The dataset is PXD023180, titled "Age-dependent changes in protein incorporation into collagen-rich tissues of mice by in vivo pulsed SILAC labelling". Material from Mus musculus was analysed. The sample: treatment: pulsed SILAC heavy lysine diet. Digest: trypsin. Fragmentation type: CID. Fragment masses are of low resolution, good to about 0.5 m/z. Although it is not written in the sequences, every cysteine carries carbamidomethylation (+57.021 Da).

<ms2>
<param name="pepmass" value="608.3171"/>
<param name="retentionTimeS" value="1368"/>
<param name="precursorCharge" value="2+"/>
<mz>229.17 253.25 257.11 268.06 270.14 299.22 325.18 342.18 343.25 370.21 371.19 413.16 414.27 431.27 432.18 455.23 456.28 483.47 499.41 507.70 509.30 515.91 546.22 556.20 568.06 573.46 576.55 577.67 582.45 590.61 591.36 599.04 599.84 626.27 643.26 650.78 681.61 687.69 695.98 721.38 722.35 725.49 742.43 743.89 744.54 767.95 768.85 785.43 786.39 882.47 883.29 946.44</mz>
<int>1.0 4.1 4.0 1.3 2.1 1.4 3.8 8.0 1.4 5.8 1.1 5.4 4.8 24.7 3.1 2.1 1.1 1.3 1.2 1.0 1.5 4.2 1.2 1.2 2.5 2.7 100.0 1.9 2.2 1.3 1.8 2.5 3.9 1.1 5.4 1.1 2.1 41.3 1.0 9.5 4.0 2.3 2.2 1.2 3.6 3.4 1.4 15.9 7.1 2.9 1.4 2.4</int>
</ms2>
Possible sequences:
1. IRGM(+15.99)VPDQAGR	99%
Chemical formula: C49H86N18O16S
Calculated mass: 1214.6190 Da
Intensity explained: 24%
Bonds covered: 4 of 10
Protein match: Galectin (Lgals7, Q9CRB1)
Species: Mus musculus
Order not shown by the fragments: I1-R2, G3-M4, P6-D7, Q8-R11
Annotation:
mz,ion
253.25,b2-NH3
270.14,b2
413.16,y4-H2O
431.27,y4
432.18,y4 M+1
573.46,b5
643.26,y6
742.43,y7
785.43,b7
786.39,b7 M+1
946.44,y9